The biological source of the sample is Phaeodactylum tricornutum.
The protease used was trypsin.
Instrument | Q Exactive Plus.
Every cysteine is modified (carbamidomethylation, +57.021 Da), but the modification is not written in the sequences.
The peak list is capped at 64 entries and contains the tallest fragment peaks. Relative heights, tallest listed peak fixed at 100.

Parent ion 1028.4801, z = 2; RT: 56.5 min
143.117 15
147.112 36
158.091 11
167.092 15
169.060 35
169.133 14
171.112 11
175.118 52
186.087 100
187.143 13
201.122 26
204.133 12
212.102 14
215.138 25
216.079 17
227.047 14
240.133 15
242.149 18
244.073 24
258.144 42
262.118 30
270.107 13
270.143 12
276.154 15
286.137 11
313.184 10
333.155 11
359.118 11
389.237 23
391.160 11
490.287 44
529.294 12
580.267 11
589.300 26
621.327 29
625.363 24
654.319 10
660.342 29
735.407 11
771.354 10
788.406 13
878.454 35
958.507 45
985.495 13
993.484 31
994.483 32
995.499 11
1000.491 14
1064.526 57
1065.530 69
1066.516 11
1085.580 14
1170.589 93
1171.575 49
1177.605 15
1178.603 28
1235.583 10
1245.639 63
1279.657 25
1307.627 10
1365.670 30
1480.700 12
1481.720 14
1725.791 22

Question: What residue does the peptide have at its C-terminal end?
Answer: The residue is lysine (K).

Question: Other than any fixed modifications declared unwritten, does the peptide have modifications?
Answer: No, nothing to report.

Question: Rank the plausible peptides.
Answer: GQFNEDSTLADGSLMTIEK (prob. 99%)

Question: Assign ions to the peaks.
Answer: 147.112 is y1, 276.154 is y2, 389.237 is y3, 490.287 is y4, 621.327 is y5, 878.454 is y8, 993.484 is y9, 1064.526 is y10, 1177.605 is y11, 589.300 is y11++, 1365.670 is y13, 1480.700 is y14, 186.087 is b2, 333.155 is b3, 258.144 is y2-H2O, 169.060 is b2-NH3, 158.091 is a2, 359.118 is internal NED, 391.160 is internal FNE, 994.483 is y9 isotope, 1065.530 is y10 isotope